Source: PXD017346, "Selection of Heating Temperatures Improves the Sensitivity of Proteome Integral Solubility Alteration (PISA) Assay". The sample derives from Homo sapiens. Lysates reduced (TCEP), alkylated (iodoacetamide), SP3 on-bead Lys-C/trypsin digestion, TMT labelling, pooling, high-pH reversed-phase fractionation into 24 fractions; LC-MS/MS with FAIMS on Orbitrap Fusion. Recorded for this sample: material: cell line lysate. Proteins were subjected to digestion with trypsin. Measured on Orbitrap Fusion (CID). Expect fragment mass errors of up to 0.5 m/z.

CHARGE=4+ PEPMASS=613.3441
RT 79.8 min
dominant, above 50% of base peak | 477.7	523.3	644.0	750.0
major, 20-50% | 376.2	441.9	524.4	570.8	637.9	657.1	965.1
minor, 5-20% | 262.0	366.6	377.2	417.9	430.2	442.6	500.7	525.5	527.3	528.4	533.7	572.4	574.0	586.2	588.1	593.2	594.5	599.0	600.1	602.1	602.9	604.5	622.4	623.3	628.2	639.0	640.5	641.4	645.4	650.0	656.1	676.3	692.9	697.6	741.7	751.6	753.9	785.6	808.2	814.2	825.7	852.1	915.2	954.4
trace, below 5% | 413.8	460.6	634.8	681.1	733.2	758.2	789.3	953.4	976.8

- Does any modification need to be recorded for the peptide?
  Yes. Modification(s): a TMT 6/10/11-plex tag on the N-terminus and a TMT 6/10/11-plex tag on K18.

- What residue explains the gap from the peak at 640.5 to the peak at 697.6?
  Gap 57.1: glycine (G), residue mass 57.0.

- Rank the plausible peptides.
    (+229.16)-LLALGQGAWDMIDSQVFK(+229.16) (0.99)

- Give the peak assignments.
  376.2: y1, 377.2: y1+i, 441.9: b7(2+), 523.3: y2, 524.4: y2+i, 527.3: b3, 570.8: b9(2+), 599.0: y8(2+), 622.4: y3, 623.3: y3+i, 628.2: b10(2+), 640.5: b4, 697.6: b5, 750.0: b12(2+), 915.2: b15(2+)

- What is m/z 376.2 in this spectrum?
  The identity of the m/z 376.2 peak is y1: the last residue (K), charge 1+.

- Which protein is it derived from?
  Negative elongation factor B (NELFB, Q8WX92), residues 344 to 361.